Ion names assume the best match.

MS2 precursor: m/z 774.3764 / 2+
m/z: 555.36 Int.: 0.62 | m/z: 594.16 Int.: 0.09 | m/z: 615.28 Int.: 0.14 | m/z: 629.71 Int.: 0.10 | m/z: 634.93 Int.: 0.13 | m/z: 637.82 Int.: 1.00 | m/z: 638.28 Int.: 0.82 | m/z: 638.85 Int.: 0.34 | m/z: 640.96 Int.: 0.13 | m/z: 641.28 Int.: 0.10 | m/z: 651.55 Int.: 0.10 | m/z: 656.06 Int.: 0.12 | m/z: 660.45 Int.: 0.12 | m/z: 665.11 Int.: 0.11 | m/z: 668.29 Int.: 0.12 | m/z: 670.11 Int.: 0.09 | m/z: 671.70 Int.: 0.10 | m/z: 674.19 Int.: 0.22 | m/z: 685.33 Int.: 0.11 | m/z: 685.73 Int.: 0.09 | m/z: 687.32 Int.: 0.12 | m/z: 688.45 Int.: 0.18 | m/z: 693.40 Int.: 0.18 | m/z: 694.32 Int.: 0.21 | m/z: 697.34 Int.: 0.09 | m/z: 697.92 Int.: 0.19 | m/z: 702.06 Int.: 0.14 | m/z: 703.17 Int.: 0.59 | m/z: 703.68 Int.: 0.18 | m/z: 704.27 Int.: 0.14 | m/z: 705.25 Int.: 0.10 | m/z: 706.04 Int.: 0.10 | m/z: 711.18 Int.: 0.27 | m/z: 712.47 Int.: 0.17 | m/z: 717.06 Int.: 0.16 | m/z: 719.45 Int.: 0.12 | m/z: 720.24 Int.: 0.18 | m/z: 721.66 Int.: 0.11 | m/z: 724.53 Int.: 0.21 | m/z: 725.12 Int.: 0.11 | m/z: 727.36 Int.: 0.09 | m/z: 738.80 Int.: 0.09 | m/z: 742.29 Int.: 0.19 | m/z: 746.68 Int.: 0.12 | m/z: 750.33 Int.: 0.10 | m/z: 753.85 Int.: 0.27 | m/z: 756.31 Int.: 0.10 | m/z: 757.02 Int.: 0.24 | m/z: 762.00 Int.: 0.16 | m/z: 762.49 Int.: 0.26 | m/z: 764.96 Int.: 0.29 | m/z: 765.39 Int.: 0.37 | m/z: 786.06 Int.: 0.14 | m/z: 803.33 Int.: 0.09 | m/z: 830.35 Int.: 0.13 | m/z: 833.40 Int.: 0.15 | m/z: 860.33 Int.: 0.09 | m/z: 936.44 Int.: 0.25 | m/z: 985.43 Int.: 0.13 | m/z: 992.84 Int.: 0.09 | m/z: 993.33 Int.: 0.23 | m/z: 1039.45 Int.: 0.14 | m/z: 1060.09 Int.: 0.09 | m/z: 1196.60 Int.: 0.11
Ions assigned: 555.36 = y5+, 833.40 = y7+, 936.44 = y8+, 1196.60 = y10+, 993.33 = b8+, 697.34 = b6-H2O+, 860.33 = b7-H2O+, 765.39 = precursor-H2O++
Candidate sequences: {"TSYFLCYDPPTIK": 0.80}
Neutral mass: 1546.738 Da

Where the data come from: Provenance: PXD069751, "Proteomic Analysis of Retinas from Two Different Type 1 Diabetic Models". In terms of species, the sample is from Mus musculus. Experimental condition: material: retina. Protein cleavage by trypsin. Which instrument and fragmentation? Orbitrap Eclipse and CID. Fragment tolerance: 0.5 m/z.